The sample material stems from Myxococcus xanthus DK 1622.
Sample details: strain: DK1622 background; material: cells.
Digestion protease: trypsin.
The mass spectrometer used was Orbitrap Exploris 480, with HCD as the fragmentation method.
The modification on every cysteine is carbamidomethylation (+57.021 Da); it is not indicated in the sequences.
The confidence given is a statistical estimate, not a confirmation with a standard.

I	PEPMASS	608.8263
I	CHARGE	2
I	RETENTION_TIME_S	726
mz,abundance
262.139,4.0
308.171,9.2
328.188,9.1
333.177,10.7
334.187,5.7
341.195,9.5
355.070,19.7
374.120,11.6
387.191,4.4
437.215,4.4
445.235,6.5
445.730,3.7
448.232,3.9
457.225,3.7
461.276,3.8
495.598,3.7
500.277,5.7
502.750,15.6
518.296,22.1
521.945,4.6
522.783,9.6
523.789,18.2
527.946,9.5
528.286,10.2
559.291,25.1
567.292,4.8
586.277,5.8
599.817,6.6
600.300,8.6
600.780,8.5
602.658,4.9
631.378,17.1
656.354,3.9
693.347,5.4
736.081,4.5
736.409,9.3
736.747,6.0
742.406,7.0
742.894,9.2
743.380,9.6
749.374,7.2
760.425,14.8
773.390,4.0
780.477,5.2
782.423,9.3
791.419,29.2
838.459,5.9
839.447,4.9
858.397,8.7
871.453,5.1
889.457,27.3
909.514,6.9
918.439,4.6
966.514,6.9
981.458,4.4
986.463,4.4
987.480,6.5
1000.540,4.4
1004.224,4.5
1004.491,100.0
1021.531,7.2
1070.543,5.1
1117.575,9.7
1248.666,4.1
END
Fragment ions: 262.139 is y2, 333.177 is y3, 461.276 is y4, 518.296 is y5, 631.378 is y6, 760.425 is y7, 889.457 is y8, 445.235 is y8^2, 1004.491 is y9, 502.750 is y9^2, 1117.575 is y10, 559.291 is y10^2, 328.188 is b3, 457.225 is b4, 586.277 is b5, 1070.543 is b10, 500.277 is y5-H2O, 742.406 is y7-H2O, 743.380 is y7-NH3, 871.453 is y8-H2O, 986.463 is y9-H2O, 987.480 is y9-NH3, 599.817 is prec-H2O^2, 600.300 is prec-NH3^2, 374.120 is internal DEE
Proposed peptide: VIDEEIGKADK (99%)
Modified residues: none
Elemental formula: C52H89N13O20
Precursor mass error: +2.8 ppm
Matched intensity: 54%
Bond coverage: 10 of 10
Order not fixed by the main ion series: none